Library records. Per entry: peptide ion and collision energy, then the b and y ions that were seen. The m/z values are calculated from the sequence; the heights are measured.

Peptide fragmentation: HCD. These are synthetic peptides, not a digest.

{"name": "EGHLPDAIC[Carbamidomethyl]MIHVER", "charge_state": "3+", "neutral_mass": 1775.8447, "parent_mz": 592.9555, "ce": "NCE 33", "peak_list": [[175.12, 190, "y_1"], [187.07, 20, "b_2"], [270.65, 200, "y_4++"], [304.16, 120, "y_2"], [324.13, 999, "b_3"], [327.19, 50, "y_5++"], [360.67, 10, "b_7++"], [392.71, 20, "y_6++"], [403.23, 230, "y_3"], [437.21, 300, "b_4"], [472.73, 170, "y_7++"], [497.23, 20, "b_9++"], [534.27, 30, "b_5"], [540.29, 689, "y_4"], [564.79, 170, "y_9++"], [622.30, 90, "y_10++"], [649.29, 30, "b_6"], [653.37, 360, "y_5"], [670.83, 889, "y_11++"], [687.82, 10, "b_12++"], [720.33, 230, "b_7"], [727.37, 160, "y_12++"], [784.41, 340, "y_6"], [833.42, 150, "b_8"], [944.44, 669, "y_7"], [993.45, 70, "b_9"], [1057.53, 130, "y_8"], [1124.49, 40, "b_10"], [1128.57, 80, "y_9"], [1237.57, 10, "b_11"], [1243.59, 90, "y_10"], [1340.64, 20, "y_11"]]}

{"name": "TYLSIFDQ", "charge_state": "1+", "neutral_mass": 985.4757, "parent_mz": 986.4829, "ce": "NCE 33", "peak_list": [[147.08, 140, "y_1"], [262.10, 170, "y_2"], [265.12, 999, "b_2"], [378.20, 300, "b_3"], [409.17, 130, "y_3"], [465.23, 230, "b_4"], [522.26, 40, "y_4"], [609.29, 20, "y_5"], [722.37, 20, "y_6"]]}

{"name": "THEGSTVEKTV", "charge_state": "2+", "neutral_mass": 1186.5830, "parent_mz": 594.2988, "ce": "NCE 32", "peak_list": [[110.07, 40, "immonium H"], [219.13, 280, "y_2"], [239.11, 999, "b_2"], [347.23, 240, "y_3"], [368.16, 460, "b_3"], [476.27, 90, "y_4"], [485.24, 90, "b_9++"], [535.76, 180, "b_10++"], [543.77, 110, "y_10++"], [613.26, 100, "b_6"], [712.33, 250, "b_7"], [820.44, 200, "y_8"], [841.37, 549, "b_8"], [949.48, 410, "y_9"], [969.46, 230, "b_9"]]}

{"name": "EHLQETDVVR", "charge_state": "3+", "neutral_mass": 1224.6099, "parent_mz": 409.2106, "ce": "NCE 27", "peak_list": [[175.12, 240, "y_1"], [187.13, 30, "y_3++"], [267.11, 220, "b_2"], [274.19, 509, "y_2"], [295.17, 20, "y_5++"], [319.15, 20, "b_5++"], [369.67, 20, "b_6++"], [373.26, 559, "y_3"], [380.19, 230, "b_3"], [480.26, 20, "y_8++"], [488.28, 999, "y_4"], [508.25, 210, "b_4"], [589.33, 300, "y_5"], [637.29, 220, "b_5"], [718.37, 50, "y_6"], [853.37, 40, "b_7"]]}